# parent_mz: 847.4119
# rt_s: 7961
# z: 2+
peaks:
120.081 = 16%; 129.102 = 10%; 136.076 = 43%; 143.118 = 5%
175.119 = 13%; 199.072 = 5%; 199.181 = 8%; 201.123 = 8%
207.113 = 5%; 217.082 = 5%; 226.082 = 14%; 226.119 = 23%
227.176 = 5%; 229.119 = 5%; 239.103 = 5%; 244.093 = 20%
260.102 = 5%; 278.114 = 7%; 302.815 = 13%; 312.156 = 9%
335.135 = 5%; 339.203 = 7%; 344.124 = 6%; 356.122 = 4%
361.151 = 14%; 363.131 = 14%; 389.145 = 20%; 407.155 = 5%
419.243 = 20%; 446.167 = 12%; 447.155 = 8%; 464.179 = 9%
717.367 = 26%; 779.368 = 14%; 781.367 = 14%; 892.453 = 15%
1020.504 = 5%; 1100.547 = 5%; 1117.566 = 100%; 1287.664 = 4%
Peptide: ENYGIPQISTGDMLR [99%]
Mods: none
Calculated mass: 1692.8141 Da
Precursor mass error: -2.9 ppm
Matched intensity: 72%
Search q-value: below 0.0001
Source protein: Adenylate kinase (adk, B4F1Q2)
Position in protein: 22-36
Organism: Proteus mirabilis
What each peak is:
| m/z | ion |
|---|---|
| 175.119 | y1 |
| 419.243 | y3 |
| 779.368 | y7 |
| 892.453 | y8 |
| 1020.504 | y9 |
| 1117.566 | y10 |
| 1287.664 | y12 |
| 244.093 | b2 |
| 407.155 | b3 |
| 464.179 | b4 |
| 1100.547 | y10-NH3 |
| 717.367 | y13-NH3++ |
| 226.082 | b2-H2O |
| 389.145 | b3-H2O |
| 446.167 | b4-H2O |
| 447.155 | b4-NH3 |
| 201.123 | int(IS) |
| 226.119 | int(PQ) |
| 278.114 | int(NY) |
| 335.135 | int(NYG) |
| 339.203 | int(IPQ) |
| 136.076 | imm Y |

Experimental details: The study's record names Candida albicans and Proteus mirabilis HI4320. Recorded for this sample: strain: HI4320; medium: KBM cell culture medium; treatment: none (unconditioned medium); time: 5 h. The peptides come from proteins digested with trypsin. Instrument of acquisition: Q Exactive HF.